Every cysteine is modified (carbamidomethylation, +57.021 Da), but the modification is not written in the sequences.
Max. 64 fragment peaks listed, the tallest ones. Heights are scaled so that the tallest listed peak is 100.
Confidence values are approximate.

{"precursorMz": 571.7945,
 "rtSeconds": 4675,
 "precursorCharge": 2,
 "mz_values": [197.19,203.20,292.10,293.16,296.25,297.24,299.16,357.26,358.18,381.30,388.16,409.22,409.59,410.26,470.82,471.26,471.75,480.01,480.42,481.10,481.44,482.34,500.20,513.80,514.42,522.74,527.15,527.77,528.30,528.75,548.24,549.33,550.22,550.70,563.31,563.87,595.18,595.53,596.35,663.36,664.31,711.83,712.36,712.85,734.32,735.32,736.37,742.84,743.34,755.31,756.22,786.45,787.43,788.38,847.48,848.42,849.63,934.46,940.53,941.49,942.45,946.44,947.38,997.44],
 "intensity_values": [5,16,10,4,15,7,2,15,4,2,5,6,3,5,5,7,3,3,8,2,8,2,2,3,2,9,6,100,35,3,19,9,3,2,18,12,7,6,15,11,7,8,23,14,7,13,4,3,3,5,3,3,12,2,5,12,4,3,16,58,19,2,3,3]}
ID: PVVIADCGQLA - confident
PTMs: only the fixed ones
Elemental formula: C49H83N13O16S
Precursor mass error: -5.0 ppm
Share of listed intensity explained: 20%
Bond coverage: 7 of 10
From protein: Peptidyl-prolyl cis-trans isomerase (AB1Y20_022362, A0AB34JIL1)
Location: 163-173
Neutral mass: 1141.574 Da
Labelled peaks: 197.19: b(2), 203.20: y(2), 296.25: b(3), 381.30: a(4), 388.16: y(4), 480.42: b(5), 548.24: y(5), 549.33: y(5) isotope, 595.53: b(6), 663.36: y(6), 734.32: y(7), 847.48: y(8), 940.53: b(9), 946.44: y(9)

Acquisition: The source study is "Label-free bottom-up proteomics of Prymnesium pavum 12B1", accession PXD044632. The sample comes from Prymnesium parvum. Conditions of this sample: strain: 12B1; material: lyophilized cell pellet; extract: tryptic peptides (urea/SDS lysate). enzyme=trypsin. Tandem mass spectra were obtained on Orbitrap Fusion by means of CID fragmentation. Low-resolution MS/MS; allow 0.5 m/z on fragment masses.